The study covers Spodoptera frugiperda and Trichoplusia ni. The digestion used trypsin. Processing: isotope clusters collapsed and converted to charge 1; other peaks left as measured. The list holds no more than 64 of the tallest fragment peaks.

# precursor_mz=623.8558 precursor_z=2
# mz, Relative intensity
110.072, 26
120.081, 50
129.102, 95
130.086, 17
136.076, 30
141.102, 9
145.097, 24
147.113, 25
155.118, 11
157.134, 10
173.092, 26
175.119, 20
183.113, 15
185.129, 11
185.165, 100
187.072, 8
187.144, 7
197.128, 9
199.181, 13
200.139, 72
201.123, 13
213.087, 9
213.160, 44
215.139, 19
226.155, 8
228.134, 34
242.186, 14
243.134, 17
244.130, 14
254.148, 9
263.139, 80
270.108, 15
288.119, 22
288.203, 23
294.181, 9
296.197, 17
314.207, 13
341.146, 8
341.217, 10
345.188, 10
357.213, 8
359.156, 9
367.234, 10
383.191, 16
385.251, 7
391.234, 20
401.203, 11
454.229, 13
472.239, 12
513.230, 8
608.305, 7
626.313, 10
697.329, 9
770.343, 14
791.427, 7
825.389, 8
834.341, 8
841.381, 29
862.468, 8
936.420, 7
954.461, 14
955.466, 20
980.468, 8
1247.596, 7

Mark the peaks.
263.14,y2 +PF
391.23,y3 +K
791.43,y7
862.47,y8 +A
213.16,b2 +LV
314.21,b3 +T
296.20,b3-H2O
367.23,b4-H2O
185.17,a2
244.13,int(TAA)
270.11,int(GET-H2O)
288.12,int(GET)
359.16,int(AGET)
401.20,int(GETL)
120.08,F immonium

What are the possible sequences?
LVTAAGETLKPF
Confidence: secure, 99%
Runners-up: none close

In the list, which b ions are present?
b2 and b3.

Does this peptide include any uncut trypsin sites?
No, none.